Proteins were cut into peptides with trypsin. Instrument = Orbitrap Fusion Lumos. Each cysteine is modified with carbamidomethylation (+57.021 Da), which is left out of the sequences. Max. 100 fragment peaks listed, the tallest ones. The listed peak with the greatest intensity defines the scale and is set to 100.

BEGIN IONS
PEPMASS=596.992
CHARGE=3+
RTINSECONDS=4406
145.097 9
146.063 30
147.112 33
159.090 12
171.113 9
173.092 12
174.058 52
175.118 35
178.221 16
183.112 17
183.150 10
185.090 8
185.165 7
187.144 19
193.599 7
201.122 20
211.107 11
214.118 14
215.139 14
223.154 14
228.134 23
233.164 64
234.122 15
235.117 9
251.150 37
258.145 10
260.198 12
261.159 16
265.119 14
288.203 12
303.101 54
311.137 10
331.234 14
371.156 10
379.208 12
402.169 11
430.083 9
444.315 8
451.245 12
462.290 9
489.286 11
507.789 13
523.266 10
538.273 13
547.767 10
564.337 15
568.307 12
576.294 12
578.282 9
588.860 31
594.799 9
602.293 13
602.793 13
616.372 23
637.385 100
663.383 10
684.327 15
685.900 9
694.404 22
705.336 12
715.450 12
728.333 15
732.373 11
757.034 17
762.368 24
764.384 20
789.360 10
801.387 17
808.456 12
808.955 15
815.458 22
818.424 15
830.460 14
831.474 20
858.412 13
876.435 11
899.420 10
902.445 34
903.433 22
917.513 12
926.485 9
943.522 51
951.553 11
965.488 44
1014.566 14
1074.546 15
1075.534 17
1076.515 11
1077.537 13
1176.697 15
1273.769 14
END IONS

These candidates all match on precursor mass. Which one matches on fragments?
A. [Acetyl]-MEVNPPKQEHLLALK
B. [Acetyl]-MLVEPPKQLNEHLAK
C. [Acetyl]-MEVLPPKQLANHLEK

Answer: A
Compare the matched b and y ions: 14 for A, 4 for B and 6 for C.

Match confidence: near certain, 99%
Fragment annotation: 147.112: y1 | 260.198: y2 | 331.234: y3 | 444.315: y4 | 951.553: y8 | 1176.697: y10 | 588.860: y10^2 | 1273.769: y11 | 637.385: y11^2 | 694.404: y12^2 | 808.456: y14^2 | 174.058: b1 | 303.101: b2 | 402.169: b3 | 685.900: y12-NH3^2 | 146.063: a1 | 808.955: y14^2 isotope